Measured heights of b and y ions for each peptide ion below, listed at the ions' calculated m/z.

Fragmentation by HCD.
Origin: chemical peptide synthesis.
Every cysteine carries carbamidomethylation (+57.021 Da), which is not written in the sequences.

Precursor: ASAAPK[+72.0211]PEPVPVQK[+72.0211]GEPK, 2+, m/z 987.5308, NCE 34
147.11 -- 4 y1
159.08 -- 3 b2
230.11 -- 24 b3
244.17 -- 16 y2
301.15 -- 13 b4
398.20 -- 4 b5
430.23 -- 7 y4
575.83 -- 2 y10(2+)
598.32 -- 11 b6
630.35 -- 8 y5
688.87 -- 2 y12(2+)
758.40 -- 9 y6
788.93 -- 3 y13(2+)
824.41 -- 2 b8
837.46 -- 6 y14(2+)
908.50 -- 4 y16(2+)
954.53 -- 70 y8
1150.65 -- 44 y10
1279.69 -- 5 y11
1376.74 -- 100 y12
1576.86 -- 4 y13
1673.91 -- 12 y14

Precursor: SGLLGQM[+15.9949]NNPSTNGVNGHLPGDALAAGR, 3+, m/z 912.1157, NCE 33
145.06 -- 1 b2
175.12 -- 6 y1
232.14 -- 4 y2
258.14 -- 27 b3
303.18 -- 4 y3
371.23 -- 2 b4
374.21 -- 6 y4
414.22 -- 2 y9(2+)
428.25 -- 2 b5
487.30 -- 2 y5
539.29 -- 2 y11(2+)
556.31 -- 2 b6
558.34 -- 19 y6
624.83 -- 2 y13(2+)
673.36 -- 2 y7
674.36 -- 1 y14(2+)
702.87 -- 1 y15(2+)
730.38 -- 5 y8
759.89 -- 3 y16(2+)
810.42 -- 9 y17(2+)
827.44 -- 100 y9
853.93 -- 2 y18(2+)
902.46 -- 31 y19(2+)
931.43 -- 3 b9
940.52 -- 19 y10
959.48 -- 5 y20(2+)
1016.50 -- 5 y21(2+)
1077.58 -- 5 y11
1090.02 -- 3 y22(2+)
1134.60 -- 9 y12
1182.56 -- 4 y24(2+)
1248.64 -- 11 y13
1347.71 -- 1 y14
1404.73 -- 4 y15
1518.78 -- 3 y16
1619.82 -- 3 y17
1706.86 -- 2 y18
1803.91 -- 3 y19

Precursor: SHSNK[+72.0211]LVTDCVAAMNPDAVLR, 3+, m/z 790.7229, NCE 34
175.12 -- 25 y1
225.10 -- 11 b2
288.20 -- 24 y2
312.13 -- 2 b3
313.65 -- 7 b5(2+)
335.70 -- 11 y6(2+)
370.19 -- 9 b6(2+)
387.27 -- 4 y3
392.72 -- 2 y7(2+)
419.72 -- 16 b7(2+)
426.17 -- 3 b4
458.31 -- 49 y4
470.25 -- 11 b8(2+)
527.76 -- 4 b9(2+)
573.34 -- 9 y5
626.29 -- 33 b5
670.39 -- 100 y6
739.37 -- 52 b6
784.43 -- 67 y7
838.44 -- 67 b7
915.47 -- 66 y8
939.49 -- 9 b8
986.51 -- 64 y9
1054.52 -- 19 b9
1057.55 -- 92 y10
1156.61 -- 13 y11

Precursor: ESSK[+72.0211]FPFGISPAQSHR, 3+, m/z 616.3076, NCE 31
175.12 -- 43 y1
217.08 -- 12 b2
264.14 -- 2 y4(2+)
299.66 -- 2 y5(2+)
312.18 -- 3 y2
326.15 -- 3 b5(2+)
348.18 -- 48 y6(2+)
374.68 -- 3 b6(2+)
391.70 -- 30 y7(2+)
399.21 -- 23 y3
476.75 -- 11 y9(2+)
504.23 -- 3 b4
527.27 -- 28 y4
598.31 -- 56 y5
598.81 -- 55 y11(2+)
651.30 -- 16 b5
672.35 -- 30 y12(2+)
695.36 -- 100 y6
782.39 -- 87 y7
859.44 -- 29 y15(2+)
895.42 -- 4 b7
895.47 -- 12 y8
952.50 -- 56 y9
1065.53 -- 3 b9
1099.56 -- 19 y10
1196.62 -- 17 y11
1343.69 -- 2 y12

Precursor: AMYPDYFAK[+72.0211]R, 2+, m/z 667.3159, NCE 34
175.12 -- 21 y1
203.08 -- 22 b2
366.15 -- 1 b3
375.24 -- 3 y2
446.27 -- 11 y3
484.75 -- 29 y7(2+)
566.28 -- 4 y8(2+)
593.34 -- 20 y4
756.40 -- 47 y5
871.43 -- 33 y6
968.48 -- 100 y7
1131.55 -- 15 y8

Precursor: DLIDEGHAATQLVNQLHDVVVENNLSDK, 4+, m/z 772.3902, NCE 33
147.11 -- 16 y1
229.12 -- 100 b2
262.14 -- 13 y2
342.20 -- 7 b3
349.17 -- 28 y3
410.20 -- 2 y7(2+)
426.20 -- 2 b8(2+)
457.23 -- 2 b4
462.26 -- 8 y4
512.24 -- 4 b10(2+)
576.30 -- 9 y5
632.81 -- 5 b12(2+)
643.29 -- 1 b6
682.35 -- 2 b13(2+)
684.84 -- 24 y12(2+)
690.34 -- 26 y6
739.37 -- 2 b14(2+)
741.38 -- 6 y13(2+)
780.35 -- 6 b7
819.38 -- 39 y7
834.43 -- 7 y23(3+)
851.39 -- 7 b8
862.43 -- 26 y15(2+)
877.44 -- 11 y24(3+)
911.97 -- 30 y16(2+)
913.46 -- 6 b25(3+)
915.79 -- 33 y25(3+)
918.45 -- 49 y8
922.43 -- 19 b9
928.47 -- 3 b17(2+)
953.48 -- 36 y26(3+)
968.51 -- 25 y17(2+)
985.98 -- 11 b18(2+)
1017.52 -- 30 y9
1023.47 -- 13 b10
1032.54 -- 4 y18(2+)
1035.52 -- 14 b19(2+)
1083.06 -- 14 y19(2+)
1085.05 -- 12 b20(2+)
1116.59 -- 18 y10
1118.58 -- 19 y20(2+)
1151.53 -- 15 b11
1154.10 -- 20 y21(2+)
1199.11 -- 3 b22(2+)
1231.62 -- 35 y11
1264.62 -- 8 b12
1363.69 -- 3 b13
1368.68 -- 33 y12
1369.69 -- 22 b25(2+)
1481.76 -- 8 y13
1723.86 -- 4 y15

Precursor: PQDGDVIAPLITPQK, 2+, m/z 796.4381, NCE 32
147.11 -- 27 y1
226.12 -- 96 b2
275.17 -- 4 y2
341.15 -- 39 b3
372.22 -- 100 y3
398.17 -- 16 b4
434.27 -- 1 y8(2+)
473.27 -- 41 y4
513.19 -- 34 b5
586.36 -- 9 y5
612.26 -- 18 b6
725.35 -- 18 b7
867.53 -- 37 y8
893.44 -- 4 b9
980.61 -- 31 y9
1006.52 -- 9 b10
1079.68 -- 9 y10
1119.60 -- 11 b11
1194.71 -- 1 y11
1220.65 -- 3 b12
1251.73 -- 9 y12
1366.76 -- 15 y13
1445.76 -- 1 b14
1494.82 -- 2 y14